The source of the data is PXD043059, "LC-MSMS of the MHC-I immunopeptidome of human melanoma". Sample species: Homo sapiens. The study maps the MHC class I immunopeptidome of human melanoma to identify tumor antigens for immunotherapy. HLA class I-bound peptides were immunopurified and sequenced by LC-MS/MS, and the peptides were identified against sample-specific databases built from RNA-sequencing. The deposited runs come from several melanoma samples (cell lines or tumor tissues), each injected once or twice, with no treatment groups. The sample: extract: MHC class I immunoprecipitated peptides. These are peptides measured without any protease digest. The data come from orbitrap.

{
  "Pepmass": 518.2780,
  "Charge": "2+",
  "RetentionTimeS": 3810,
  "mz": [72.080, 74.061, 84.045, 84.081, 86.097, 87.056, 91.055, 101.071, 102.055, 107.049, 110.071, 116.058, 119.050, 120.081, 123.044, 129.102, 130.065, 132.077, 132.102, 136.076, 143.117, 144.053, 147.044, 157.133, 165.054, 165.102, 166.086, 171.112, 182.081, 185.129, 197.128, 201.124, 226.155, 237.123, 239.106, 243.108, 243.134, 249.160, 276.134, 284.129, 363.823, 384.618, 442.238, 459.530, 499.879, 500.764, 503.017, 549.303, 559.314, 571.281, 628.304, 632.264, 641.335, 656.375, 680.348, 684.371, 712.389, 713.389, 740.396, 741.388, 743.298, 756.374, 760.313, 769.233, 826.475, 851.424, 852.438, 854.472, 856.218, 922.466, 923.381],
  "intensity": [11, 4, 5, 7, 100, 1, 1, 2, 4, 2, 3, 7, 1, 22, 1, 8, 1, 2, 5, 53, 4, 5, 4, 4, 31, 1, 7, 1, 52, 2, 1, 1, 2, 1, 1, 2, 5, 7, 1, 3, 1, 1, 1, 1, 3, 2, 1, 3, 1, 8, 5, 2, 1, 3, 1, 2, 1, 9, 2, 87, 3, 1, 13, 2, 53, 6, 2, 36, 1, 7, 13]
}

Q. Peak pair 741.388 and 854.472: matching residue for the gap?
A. That is a gap of 113.084, so it matches leucine or isoleucine (L/I) (residue mass 113.084).

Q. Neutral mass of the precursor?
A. It is 1034.541 Da, since (m/z − 1.00728) × 2 gives that value.

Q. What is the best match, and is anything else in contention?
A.
1. IADRDIGIY (prob. 0.98)

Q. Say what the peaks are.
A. 86.097 = imm L/I, 136.076 = imm Y, 143.117 = internal-IG-28, 157.133 = a2, 171.112 = internal-IG, 182.081 = y1, 185.129 = b2, 442.238 = internal-RDIG, 571.281 = b5, 656.375 = a6, 684.371 = b6, 713.389 = a7, 741.388 = b7, 826.475 = a8, 851.424 = y7, 854.472 = b8, 922.466 = y8

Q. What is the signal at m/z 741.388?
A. m/z 741.388 corresponds to b7, i.e. the first 7 residues (IADRDIG), charge 1+.

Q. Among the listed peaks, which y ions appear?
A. y1, y7 and y8.